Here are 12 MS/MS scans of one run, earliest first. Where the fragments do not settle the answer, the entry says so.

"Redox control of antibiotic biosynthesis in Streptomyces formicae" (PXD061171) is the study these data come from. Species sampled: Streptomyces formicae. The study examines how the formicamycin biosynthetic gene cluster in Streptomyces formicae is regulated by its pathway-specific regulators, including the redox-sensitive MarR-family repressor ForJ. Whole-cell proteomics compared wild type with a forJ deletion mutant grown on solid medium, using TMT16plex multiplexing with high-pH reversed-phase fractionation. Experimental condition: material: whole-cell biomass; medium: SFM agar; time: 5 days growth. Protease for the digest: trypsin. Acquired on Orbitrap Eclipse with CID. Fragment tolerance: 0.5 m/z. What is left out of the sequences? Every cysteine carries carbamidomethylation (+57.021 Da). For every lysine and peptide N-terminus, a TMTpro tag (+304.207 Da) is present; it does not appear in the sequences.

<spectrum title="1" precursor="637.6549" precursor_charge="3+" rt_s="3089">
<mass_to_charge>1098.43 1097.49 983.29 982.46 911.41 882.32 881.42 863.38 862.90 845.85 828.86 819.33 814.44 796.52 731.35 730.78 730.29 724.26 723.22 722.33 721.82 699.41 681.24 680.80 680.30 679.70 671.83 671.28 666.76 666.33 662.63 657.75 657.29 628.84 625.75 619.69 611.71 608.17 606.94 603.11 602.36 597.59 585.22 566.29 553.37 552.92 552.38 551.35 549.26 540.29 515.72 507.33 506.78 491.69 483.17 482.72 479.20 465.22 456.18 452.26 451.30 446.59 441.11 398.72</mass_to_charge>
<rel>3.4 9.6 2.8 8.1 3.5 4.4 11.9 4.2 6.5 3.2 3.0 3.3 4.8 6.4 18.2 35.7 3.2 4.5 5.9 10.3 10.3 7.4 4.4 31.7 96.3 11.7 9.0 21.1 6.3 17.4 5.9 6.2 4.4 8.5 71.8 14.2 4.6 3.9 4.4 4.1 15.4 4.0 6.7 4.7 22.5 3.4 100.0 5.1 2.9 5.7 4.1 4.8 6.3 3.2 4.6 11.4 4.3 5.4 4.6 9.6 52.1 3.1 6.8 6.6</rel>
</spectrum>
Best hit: SDESGTTDN(+0.98)FTK (0.99)
PTMs: deamidation on N9; Theoretical neutral mass: 1909.9402 Da; Matched intensity: 51%; Backbone bonds with an ion: 7 of 11; Protein match: Phosphate-binding protein (KY5_3809, A0A291QBG6); Observed mass: 1909.943 Da
Labelled peaks: [(451.30, "y1 +K"), (552.38, "y2 +T"), (699.41, "y3 +F"), (814.44, "y4 +N(+0.98)"), (515.72, "y6 2+ +TD"), (566.29, "y7 2+ +T"), (881.42, "b6"), (982.46, "b7 +T"), (491.69, "b7 2+"), (1097.49, "b8 +D"), (549.26, "b8 2+"), (680.30, "b10 2+ +N(+0.98)F"), (730.78, "b11 2+ +T"), (863.38, "b6-H2O"), (482.72, "b7-H2O 2+"), (671.28, "b10-H2O 2+"), (721.82, "b11-H2O 2+"), (452.26, "y1 isotope"), (882.32, "b6 isotope"), (983.29, "b7 isotope"), (1098.43, "b8 isotope")]

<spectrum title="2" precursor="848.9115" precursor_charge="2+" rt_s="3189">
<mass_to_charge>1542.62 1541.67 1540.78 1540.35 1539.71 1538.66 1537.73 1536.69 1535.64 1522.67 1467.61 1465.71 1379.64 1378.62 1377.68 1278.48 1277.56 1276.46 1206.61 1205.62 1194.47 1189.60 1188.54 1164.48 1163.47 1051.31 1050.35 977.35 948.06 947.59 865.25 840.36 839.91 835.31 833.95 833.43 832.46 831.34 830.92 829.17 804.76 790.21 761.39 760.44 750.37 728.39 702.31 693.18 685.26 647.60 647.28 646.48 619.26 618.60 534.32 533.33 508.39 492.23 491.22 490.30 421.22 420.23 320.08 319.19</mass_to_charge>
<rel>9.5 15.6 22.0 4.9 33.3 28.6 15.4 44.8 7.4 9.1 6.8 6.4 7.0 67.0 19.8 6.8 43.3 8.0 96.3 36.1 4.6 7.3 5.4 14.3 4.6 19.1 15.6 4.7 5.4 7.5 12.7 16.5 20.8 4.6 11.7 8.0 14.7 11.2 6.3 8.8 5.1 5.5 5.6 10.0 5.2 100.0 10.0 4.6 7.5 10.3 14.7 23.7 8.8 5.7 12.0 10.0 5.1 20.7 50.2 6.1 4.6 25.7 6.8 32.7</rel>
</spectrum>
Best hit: DLLGEN(+0.98)GSDGDGSR (0.85)
PTMs: deamidation on N6; Theoretical neutral mass: 1695.7872 Da; Matched intensity: 48%; Backbone bonds with an ion: 9 of 13; Protein match: Membrane protein (KY5_2481c, A0A291Q713); Observed mass: 1695.808 Da
Labelled peaks: [(319.19, "y3 +GSR"), (491.22, "y5 +GD"), (693.18, "y7 +SD"), (750.37, "y8 +G"), (865.25, "y9 +N(+0.98)"), (1051.31, "y11 +GE"), (1164.48, "y12 +L"), (1277.56, "y13 +L"), (420.23, "b1 +D"), (533.33, "b2 +L"), (646.48, "b3 +L"), (832.46, "b5 +GE"), (947.59, "b6 +N(+0.98)"), (1206.61, "b9 +GSD"), (1378.62, "b11 +GD"), (1522.67, "b13 +GS"), (977.35, "y10-NH3"), (1188.54, "b9-H2O"), (1189.60, "b9-NH3"), (839.91, "p-H2O 2+"), (421.22, "b1 isotope"), (492.23, "y5 isotope"), (833.43, "b5 isotope"), (1278.48, "y13 isotope"), (1379.64, "b11 isotope")]

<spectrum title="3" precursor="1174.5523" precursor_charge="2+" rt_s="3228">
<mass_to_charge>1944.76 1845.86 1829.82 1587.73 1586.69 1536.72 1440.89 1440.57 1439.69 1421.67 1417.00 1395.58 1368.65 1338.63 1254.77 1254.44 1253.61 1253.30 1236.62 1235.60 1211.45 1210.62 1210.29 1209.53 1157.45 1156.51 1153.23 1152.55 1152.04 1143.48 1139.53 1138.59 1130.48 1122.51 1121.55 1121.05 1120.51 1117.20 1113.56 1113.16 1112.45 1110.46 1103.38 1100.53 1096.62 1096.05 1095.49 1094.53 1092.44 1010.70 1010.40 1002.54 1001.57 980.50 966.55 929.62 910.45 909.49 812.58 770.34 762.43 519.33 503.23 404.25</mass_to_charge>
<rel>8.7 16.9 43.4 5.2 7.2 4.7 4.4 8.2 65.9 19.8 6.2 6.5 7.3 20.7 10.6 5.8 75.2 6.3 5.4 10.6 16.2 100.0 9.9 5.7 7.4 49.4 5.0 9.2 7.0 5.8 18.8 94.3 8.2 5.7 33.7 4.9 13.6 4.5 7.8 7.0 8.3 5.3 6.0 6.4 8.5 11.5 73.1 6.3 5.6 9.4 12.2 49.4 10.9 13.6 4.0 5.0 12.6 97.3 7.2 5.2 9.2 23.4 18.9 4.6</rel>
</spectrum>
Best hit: VDGGEFADN(+0.98)QTPPPDEQAR (0.95)
PTMs: deamidation on N9; Theoretical neutral mass: 2347.0889 Da; Matched intensity: 72%; Backbone bonds with an ion: 10 of 18; Protein match: Uncharacterized protein (KY5_5506, A0A291QGB0); Observed mass: 2347.090 Da
Labelled peaks: [(503.23, "y4"), (812.58, "y7 +PPD"), (1010.40, "y9 +TP"), (1138.59, "y10 +Q"), (1253.61, "y11 +N(+0.98)"), (1368.65, "y12 +D"), (1439.69, "y13 +A"), (1586.69, "y14 +F"), (1829.82, "y17 +GGE"), (1944.76, "y18 +D"), (404.25, "b1 +V"), (519.33, "b2 +D"), (762.43, "b5 +GGE"), (980.50, "b7 +FA"), (1095.49, "b8 +D"), (1210.62, "b9 +N(+0.98)"), (1338.63, "b10 +Q"), (1536.72, "b12 +TP"), (1845.86, "b15 +PPD"), (1120.51, "y10-H2O"), (1121.55, "y10-NH3"), (1235.60, "y11-H2O"), (909.49, "y8 or b6"), (1421.67, "b11-H2O or y13-H2O"), (1122.51, "y10-NH3 isotope"), (1139.53, "y10 isotope"), (1211.45, "b9 isotope"), (1254.44, "y11 isotope"), (1440.57, "y13 isotope"), (1587.73, "y14 isotope")]

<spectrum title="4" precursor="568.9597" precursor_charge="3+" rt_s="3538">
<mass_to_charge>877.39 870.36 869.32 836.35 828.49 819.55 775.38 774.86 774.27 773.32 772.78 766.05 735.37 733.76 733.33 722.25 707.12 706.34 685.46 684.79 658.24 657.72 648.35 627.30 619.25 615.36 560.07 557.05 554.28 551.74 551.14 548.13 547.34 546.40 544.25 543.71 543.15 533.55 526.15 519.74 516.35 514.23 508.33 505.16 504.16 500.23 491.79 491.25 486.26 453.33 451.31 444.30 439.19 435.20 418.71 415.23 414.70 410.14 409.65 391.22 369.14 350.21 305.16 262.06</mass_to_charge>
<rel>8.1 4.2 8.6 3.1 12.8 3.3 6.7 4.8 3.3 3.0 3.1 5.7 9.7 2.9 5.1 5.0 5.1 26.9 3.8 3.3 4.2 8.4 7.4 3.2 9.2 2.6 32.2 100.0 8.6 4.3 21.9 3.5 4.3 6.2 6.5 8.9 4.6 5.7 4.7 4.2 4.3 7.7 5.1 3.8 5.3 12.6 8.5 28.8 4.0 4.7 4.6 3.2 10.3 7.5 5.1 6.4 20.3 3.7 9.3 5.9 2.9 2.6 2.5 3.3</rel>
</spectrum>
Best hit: ELTSTYSDIESR (0.90)
PTMs: only the fixed ones; Theoretical neutral mass: 1703.8538 Da; Matched intensity: 27%; Backbone bonds with an ion: 8 of 11; Protein match: Serine protease (KY5_7358c, A0A291QLI5); Observed mass: 1703.857 Da
Labelled peaks: [(262.06, "y2 +SR"), (391.22, "y3 +E"), (504.16, "y4 +I"), (619.25, "y5 +D"), (706.34, "y6 +S"), (869.32, "y7 +Y"), (435.20, "y7 2+"), (648.35, "b3 +ELT"), (735.37, "b4 +S"), (836.35, "b5 +T"), (500.23, "b6 2+ +Y"), (543.71, "b7 2+ +S"), (657.72, "b9 2+ +DI"), (491.25, "b6-H2O 2+"), (870.36, "y7 isotope")]

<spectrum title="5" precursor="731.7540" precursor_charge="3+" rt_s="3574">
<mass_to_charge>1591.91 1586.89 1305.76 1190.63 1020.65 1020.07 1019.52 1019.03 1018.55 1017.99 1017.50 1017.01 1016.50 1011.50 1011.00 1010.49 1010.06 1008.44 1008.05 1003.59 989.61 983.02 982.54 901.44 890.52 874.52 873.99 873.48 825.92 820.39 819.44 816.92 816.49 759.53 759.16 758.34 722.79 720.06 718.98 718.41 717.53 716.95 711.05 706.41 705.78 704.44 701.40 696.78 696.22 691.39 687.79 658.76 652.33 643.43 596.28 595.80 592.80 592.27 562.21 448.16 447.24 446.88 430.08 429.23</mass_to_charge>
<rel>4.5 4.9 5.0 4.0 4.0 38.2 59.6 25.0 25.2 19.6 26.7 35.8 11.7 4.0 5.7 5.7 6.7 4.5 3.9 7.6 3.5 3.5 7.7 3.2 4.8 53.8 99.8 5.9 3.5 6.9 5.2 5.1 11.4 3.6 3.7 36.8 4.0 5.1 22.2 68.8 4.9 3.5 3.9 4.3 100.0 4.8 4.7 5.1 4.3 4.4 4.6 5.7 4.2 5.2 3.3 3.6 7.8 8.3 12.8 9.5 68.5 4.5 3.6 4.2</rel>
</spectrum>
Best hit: SAENLALKPVN(+0.98)GTNR (0.99)
PTMs: deamidation on N11; Theoretical neutral mass: 2192.2410 Da; Matched intensity: 39%; Backbone bonds with an ion: 10 of 14; Protein match: Putative secreted protein (KY5_0172, A0A291Q0G6); Observed mass: 2192.240 Da
Labelled peaks: [(447.24, "y4"), (562.21, "y5 +N(+0.98)"), (758.34, "y7 +PV"), (1190.63, "y8 +K"), (595.80, "y8 2+"), (652.33, "y9 2+ +L"), (901.44, "y14 2+"), (592.27, "b3 +SAE"), (706.41, "b4 +N"), (819.44, "b5 +L"), (890.52, "b6 +A"), (1003.59, "b7 +L"), (718.41, "b8 2+ +K"), (816.49, "b10 2+ +PV"), (873.99, "b11 2+ +N(+0.98)"), (1010.06, "b14 2+ +GTN"), (429.23, "y4-H2O"), (873.48, "b6-NH3"), (448.16, "y4 isotope"), (759.16, "y7 isotope")]

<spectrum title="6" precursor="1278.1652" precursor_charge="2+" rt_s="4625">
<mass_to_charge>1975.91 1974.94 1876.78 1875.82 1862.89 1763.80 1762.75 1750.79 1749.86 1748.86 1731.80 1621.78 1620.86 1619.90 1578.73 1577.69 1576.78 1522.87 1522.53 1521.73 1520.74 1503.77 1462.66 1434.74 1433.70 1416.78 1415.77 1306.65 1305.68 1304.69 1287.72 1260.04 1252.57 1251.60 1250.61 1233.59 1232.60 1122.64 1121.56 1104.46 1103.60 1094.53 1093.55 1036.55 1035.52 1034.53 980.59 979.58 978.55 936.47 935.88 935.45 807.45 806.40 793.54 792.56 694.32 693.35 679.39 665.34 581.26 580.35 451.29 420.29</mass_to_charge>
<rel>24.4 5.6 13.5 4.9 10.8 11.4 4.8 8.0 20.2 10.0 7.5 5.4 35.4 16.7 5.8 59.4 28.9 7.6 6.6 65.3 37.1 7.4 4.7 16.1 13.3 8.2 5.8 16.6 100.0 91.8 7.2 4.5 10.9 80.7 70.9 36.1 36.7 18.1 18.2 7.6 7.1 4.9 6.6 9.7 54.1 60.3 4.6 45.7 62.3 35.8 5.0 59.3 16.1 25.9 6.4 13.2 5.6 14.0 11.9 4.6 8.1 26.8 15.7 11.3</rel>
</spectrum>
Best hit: DCLLEVSEPNDGELVEK picked at isotope +1 (0.98)
PTMs: only the fixed ones; Theoretical neutral mass: 2553.3129 Da; Matched intensity: 53%; Backbone bonds with an ion: 12 of 16; Protein match: KanY protein (KY5_6795, A0A291QK33); Observed mass: 2554.316 Da (M+1 peak)
Labelled peaks: [(451.29, "y1 +K"), (679.39, "y3 +VE"), (792.56, "y4 +L"), (978.55, "y6 +GE"), (1304.69, "y9 +PND"), (1433.70, "y10 +E"), (1520.74, "y11 +S"), (1619.90, "y12 +V"), (1748.86, "y13 +E"), (420.29, "b1 +D"), (693.35, "b3 +CL"), (806.40, "b4 +L"), (935.45, "b5 +E"), (1034.53, "b6 +V"), (1121.56, "b7 +S"), (1250.61, "b8 +E"), (1576.78, "b11 +PND"), (1762.75, "b13 +GE"), (1875.82, "b14 +L"), (1974.94, "b15 +V"), (1287.72, "y9-NH3"), (1415.77, "y10-H2O"), (1416.78, "y10-NH3"), (1503.77, "y11-NH3"), (1731.80, "y13-NH3"), (1103.60, "b7-H2O"), (1104.46, "b7-NH3"), (1232.60, "b8-H2O"), (665.34, "a3"), (580.35, "y2 or b2"), (694.32, "b3 isotope"), (793.54, "y4 isotope"), (807.45, "b4 isotope"), (979.58, "y6 isotope")]

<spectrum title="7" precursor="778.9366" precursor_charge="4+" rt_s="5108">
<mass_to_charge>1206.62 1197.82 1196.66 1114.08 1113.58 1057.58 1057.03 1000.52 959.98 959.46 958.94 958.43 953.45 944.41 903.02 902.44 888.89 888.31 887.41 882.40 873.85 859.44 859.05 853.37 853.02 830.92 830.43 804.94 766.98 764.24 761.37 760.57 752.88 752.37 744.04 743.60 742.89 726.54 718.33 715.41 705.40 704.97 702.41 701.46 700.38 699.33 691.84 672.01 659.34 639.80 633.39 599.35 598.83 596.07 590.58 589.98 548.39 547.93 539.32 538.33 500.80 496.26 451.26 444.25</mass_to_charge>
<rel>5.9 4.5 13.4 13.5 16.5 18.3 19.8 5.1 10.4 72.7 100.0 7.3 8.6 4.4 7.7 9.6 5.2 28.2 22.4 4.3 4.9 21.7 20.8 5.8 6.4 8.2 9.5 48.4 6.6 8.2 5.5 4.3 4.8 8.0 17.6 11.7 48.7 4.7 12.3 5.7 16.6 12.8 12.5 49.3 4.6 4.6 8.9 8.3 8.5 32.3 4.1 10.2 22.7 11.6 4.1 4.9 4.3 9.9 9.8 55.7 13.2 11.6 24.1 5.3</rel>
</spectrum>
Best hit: FDITTDKTESGLPVLN(+0.98)AYSK (0.95)
PTMs: deamidation on N16; Theoretical neutral mass: 3111.7161 Da; Matched intensity: 41%; Backbone bonds with an ion: 11 of 19; Protein match: Aminopeptidase N (KY5_7107c, A0A291QL00); Observed mass: 3111.717 Da
Labelled peaks: [(451.26, "y1 +K"), (538.33, "y2 +S"), (701.46, "y3 +Y"), (887.41, "y5 +N(+0.98)A"), (444.25, "y5 2+"), (1000.52, "y6 +L"), (500.80, "y6 2+"), (1196.66, "y8 +PV"), (598.83, "y8 2+"), (882.40, "b5"), (715.41, "b7 2+ +DK"), (830.43, "b9 2+ +TE"), (873.85, "b10 2+ +S"), (902.44, "b11 2+ +G"), (958.94, "b12 2+ +L"), (1057.03, "b14 2+ +PV"), (1113.58, "b15 2+ +L"), (1206.62, "b17 2+ +N(+0.98)A"), (702.41, "y3 isotope"), (1197.82, "y8 isotope")]

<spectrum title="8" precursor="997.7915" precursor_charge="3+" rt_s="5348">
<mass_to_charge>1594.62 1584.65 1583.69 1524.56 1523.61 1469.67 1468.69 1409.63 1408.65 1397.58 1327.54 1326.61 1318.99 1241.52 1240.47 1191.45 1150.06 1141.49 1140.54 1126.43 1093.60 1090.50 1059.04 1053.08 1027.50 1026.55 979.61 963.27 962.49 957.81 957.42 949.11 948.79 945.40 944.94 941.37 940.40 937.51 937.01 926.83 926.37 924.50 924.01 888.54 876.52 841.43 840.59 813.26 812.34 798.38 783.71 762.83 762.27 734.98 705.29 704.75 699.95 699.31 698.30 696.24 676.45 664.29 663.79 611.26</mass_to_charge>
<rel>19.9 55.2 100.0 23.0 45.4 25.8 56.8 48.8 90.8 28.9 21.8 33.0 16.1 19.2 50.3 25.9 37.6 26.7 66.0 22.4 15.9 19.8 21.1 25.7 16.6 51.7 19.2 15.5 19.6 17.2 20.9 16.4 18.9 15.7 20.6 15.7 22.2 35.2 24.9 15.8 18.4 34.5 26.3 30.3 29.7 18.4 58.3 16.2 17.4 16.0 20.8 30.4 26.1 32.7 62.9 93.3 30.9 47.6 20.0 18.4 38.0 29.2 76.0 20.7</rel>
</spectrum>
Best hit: SYVDAWNWAADPAN(+0.98)GQQNSSWYR (0.55); SYVDAWNWAADPANGQQ(+0.98)NSSWYR (0.15); SYVDAWNWAADPANGQQN(+0.98)SSWYR (0.10); SYVDAWNWAADPANGQ(+0.98)QNSSWYR (0.05)
Localization is not certain.
Protein match: Dipeptide-binding ABC transporter, periplasmic substrate-binding component (KY5_5211, A0A291QEU3); Observed mass: 2990.353 Da
Labelled peaks for the leading candidate: [(611.26, "y4"), (698.30, "y5 +S"), (812.34, "y6 +N"), (940.40, "y7 +Q"), (1240.47, "y10 +N(+0.98)GQ"), (1408.65, "y12 +PA"), (704.75, "y12 2+"), (1523.61, "y13 +D"), (762.83, "y13 2+"), (1594.62, "y14 +A"), (926.37, "y16 2+ +WA"), (1140.54, "b7"), (1326.61, "b8 +W"), (1397.58, "b9 +A"), (1468.69, "b10 +A"), (1583.69, "b11 +D"), (876.52, "b13 2+ +PA"), (962.49, "b15 2+ +N(+0.98)G"), (1090.50, "b17 2+ +QQ"), (1026.55, "b16 2+ or b6"), (941.37, "y7 isotope"), (1141.49, "b7 isotope"), (1241.52, "y10 isotope"), (1409.63, "y12 isotope"), (1469.67, "b10 isotope"), (1524.56, "y13 isotope"), (1584.65, "b11 isotope")]

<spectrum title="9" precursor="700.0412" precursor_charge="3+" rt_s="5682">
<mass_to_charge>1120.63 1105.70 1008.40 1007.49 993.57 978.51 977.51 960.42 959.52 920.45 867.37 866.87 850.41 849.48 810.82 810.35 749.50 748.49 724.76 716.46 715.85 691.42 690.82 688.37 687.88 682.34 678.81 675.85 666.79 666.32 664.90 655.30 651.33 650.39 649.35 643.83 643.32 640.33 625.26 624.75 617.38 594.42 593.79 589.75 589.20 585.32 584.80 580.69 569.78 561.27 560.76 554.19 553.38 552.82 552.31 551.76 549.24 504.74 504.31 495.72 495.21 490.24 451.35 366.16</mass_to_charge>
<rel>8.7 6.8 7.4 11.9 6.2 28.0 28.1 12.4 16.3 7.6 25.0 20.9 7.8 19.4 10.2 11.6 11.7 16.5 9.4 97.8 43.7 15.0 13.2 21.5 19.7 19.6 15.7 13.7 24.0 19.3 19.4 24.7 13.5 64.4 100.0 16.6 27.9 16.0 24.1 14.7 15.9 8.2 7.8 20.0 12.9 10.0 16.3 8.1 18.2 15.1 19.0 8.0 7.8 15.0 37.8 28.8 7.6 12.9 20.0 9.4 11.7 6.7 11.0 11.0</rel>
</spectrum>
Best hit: WWDNTLGATVPLTYR picked at isotope +1 (0.99)
PTMs: only the fixed ones; Theoretical neutral mass: 2096.1016 Da; Matched intensity: 26%; Backbone bonds with an ion: 7 of 14; Protein match: DUF3068 domain-containing protein (KY5_2489, A0A291Q7P8); Observed mass: 2097.102 Da (M+1 peak)
Labelled peaks: [(552.31, "y4"), (649.35, "y5 +P"), (748.49, "y6 +V"), (849.48, "y7 +T"), (920.45, "y8 +A"), (977.51, "y9 +G"), (1007.49, "b5"), (1120.63, "b6 +L"), (589.20, "b7 2+ +G"), (624.75, "b8 2+ +A"), (715.85, "b10-H2O 2+"), (850.41, "y7 isotope"), (1008.40, "b5 isotope")]

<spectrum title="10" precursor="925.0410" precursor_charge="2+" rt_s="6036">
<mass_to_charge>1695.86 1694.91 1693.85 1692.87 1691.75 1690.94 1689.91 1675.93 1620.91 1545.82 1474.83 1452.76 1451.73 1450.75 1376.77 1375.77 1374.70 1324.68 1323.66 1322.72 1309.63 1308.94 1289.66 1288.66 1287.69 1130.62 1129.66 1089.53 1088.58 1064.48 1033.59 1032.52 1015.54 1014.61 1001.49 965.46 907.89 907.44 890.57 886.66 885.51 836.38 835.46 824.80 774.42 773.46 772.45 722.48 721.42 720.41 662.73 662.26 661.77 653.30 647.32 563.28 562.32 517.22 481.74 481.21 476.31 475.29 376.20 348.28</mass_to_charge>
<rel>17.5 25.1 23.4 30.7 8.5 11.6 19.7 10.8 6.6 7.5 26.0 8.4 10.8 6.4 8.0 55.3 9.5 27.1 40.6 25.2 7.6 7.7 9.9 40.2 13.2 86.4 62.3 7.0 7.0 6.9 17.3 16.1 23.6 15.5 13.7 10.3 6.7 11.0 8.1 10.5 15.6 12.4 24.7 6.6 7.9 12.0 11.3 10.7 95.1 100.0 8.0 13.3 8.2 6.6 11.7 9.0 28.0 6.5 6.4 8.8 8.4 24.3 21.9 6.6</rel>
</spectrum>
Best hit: AVSPLIEN(+0.98)FLSVVR (0.99)
PTMs: deamidation on N8; Theoretical neutral mass: 1848.0681 Da; Matched intensity: 30%; Backbone bonds with an ion: 7 of 13; Protein match: Small ribosomal subunit protein bS6 (rpsF, A0ABY3WY54); Observed mass: 1848.067 Da
Labelled peaks: [(720.41, "y6"), (835.46, "y7 +N(+0.98)"), (1287.69, "y11"), (1374.70, "y12 +S"), (376.20, "b1 +A"), (475.29, "b2 +V"), (562.32, "b3 +S"), (772.45, "b5 +PL"), (885.51, "b6 +I"), (1014.61, "b7 +E"), (1129.66, "b8 +N(+0.98)"), (348.28, "a1"), (476.31, "b2 isotope"), (563.28, "b3 isotope"), (836.38, "y7 isotope"), (886.66, "b6 isotope")]

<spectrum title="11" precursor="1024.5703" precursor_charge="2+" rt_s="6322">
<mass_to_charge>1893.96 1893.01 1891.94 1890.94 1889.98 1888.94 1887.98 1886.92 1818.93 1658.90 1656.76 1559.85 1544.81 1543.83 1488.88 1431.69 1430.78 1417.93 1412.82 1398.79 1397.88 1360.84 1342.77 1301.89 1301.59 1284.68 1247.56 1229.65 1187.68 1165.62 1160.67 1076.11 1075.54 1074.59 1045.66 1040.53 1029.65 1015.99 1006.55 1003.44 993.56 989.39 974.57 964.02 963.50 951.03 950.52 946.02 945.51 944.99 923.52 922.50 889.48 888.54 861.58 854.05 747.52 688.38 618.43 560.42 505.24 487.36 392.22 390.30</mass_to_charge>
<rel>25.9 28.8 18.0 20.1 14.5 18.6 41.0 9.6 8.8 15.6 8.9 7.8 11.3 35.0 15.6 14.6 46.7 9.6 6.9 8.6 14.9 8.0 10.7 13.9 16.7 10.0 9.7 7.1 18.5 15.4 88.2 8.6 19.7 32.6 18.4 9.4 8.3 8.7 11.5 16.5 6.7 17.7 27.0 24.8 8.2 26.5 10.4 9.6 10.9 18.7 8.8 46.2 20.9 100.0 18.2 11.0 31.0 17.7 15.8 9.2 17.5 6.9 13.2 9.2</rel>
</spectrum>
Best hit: SIIENLADSLGAAVGASR (0.99)
PTMs: only the fixed ones; Theoretical neutral mass: 2047.1234 Da; Matched intensity: 58%; Backbone bonds with an ion: 13 of 17; Protein match: Electron transfer flavoprotein, alpha subunit (KY5_0896c, A0A291Q368); Observed mass: 2047.126 Da
Labelled peaks: [(390.30, "y4"), (560.42, "y6 +AV"), (688.38, "y8 +GA"), (888.54, "y10 +SL"), (1003.44, "y11 +D"), (1074.59, "y12 +A"), (1187.68, "y13 +L"), (1301.59, "y14 +N"), (1430.78, "y15 +E"), (1543.83, "y16 +I"), (392.22, "b1 +S"), (505.24, "b2 +I"), (618.43, "b3 +I"), (747.52, "b4 +E"), (861.58, "b5 +N"), (974.57, "b6 +L"), (1045.66, "b7 +A"), (1160.67, "b8 +D"), (1360.84, "b10 +SL"), (1417.93, "b11 +G"), (1488.88, "b12 +A"), (1559.85, "b13 +A"), (1658.90, "b14 +V"), (1284.68, "y14-NH3"), (1412.82, "y15-H2O"), (487.36, "b2-H2O"), (1229.65, "b9-H2O"), (1342.77, "b10-H2O"), (889.48, "y10 isotope"), (1075.54, "y12 isotope"), (1431.69, "y15 isotope"), (1544.81, "y16 isotope")]

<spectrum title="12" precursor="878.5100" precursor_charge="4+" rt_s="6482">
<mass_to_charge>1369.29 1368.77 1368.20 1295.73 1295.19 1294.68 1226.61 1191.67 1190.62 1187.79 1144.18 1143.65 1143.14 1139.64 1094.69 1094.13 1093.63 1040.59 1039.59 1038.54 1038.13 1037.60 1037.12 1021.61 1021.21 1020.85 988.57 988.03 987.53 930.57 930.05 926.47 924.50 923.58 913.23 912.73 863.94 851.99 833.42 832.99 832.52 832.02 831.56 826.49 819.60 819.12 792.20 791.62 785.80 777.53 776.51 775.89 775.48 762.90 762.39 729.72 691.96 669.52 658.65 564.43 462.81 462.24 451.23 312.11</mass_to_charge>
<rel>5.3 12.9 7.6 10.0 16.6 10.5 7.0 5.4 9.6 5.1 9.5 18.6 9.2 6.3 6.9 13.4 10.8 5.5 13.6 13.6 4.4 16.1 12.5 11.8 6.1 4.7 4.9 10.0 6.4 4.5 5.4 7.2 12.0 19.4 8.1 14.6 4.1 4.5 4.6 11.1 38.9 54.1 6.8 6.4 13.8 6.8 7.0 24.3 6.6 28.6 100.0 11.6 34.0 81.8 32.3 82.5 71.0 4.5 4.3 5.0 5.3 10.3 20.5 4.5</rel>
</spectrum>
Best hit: AEKN(+0.98)GVELVLPVDVLVSTDFPDLK (0.90)
PTMs: deamidation on N4; Theoretical neutral mass: 3510.0054 Da; Matched intensity: 39%; Backbone bonds with an ion: 13 of 23; Protein match: Phosphoglycerate kinase (pgk, A0A291Q5S5); Observed mass: 3510.011 Da
Labelled peaks: [(451.23, "y1 +K"), (564.43, "y2 +L"), (776.51, "y4 +PD"), (923.58, "y5 +F"), (462.24, "y5 2+"), (1139.64, "y7 +TD"), (1226.61, "y8 +S"), (669.52, "b7 2+"), (775.48, "b9 2+ +LV"), (832.02, "b10 2+ +L"), (930.05, "b12 2+ +PV"), (988.03, "b13 2+ +D"), (1037.60, "b14 2+ +V"), (1094.13, "b15 2+ +L"), (1295.19, "b19 2+"), (1368.20, "b20 2+ +F"), (1021.61, "y6-NH3"), (1190.62, "b6-H2O"), (1143.14, "b16 2+ or y18-H2O 2+"), (777.53, "y4 isotope"), (924.50, "y5 isotope")]